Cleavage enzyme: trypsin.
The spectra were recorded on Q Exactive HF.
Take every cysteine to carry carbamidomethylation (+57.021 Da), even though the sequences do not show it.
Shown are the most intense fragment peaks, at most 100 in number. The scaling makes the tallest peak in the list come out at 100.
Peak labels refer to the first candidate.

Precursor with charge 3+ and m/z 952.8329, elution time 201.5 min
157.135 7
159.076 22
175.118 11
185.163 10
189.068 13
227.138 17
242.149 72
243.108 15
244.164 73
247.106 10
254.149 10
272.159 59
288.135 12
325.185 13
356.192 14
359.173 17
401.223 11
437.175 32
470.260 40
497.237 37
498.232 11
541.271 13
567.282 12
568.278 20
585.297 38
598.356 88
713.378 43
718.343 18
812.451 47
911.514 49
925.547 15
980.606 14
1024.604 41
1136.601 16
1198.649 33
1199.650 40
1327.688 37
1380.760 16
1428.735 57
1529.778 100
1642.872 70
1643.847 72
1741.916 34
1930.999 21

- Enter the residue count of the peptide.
  Residues: 27.

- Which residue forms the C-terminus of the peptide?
  K = lysine.

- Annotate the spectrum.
  159.076 b2, 189.068 int(GM), 227.138 y2-NH3, 242.149 int(LQ), 243.108 int(QN), 244.164 y2, 254.149 b3-H2O, 272.159 b3, 288.135 int(GMV), 356.192 int(LQN), 359.173 int(AGMV), 401.223 int(GMVL), 470.260 y4, 497.237 b5-NH3, 567.282 b6-H2O, 568.278 b6-NH3, 585.297 b6, 598.356 y5, 713.378 y6, 812.451 y7, 925.547 y8, 1136.601 y21^2, 1198.649 y10, 1199.650 y10 iso1, 1327.688 b14, 1428.735 b15, 1529.778 b16, 1642.872 y14, 1741.916 y15

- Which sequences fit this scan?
  SALQNAASIAGMVLTTECIIVDKPEPK
Certainty: 0.99

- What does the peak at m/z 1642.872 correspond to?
  The peak at m/z 1642.872 comes from y14, that is, the last 14 residues (LTTECIIVDKPEPK), charge 1+.

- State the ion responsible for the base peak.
  m/z 1529.778 is b16: the first 16 residues (SALQNAASIAGMVLTT), charge 1+.

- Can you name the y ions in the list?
  y2, y4, y5, y6, y7, y8, y10, y14, y15 and y21.

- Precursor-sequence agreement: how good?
  Error in ppm: -0.1 (calculated m/z 952.8330).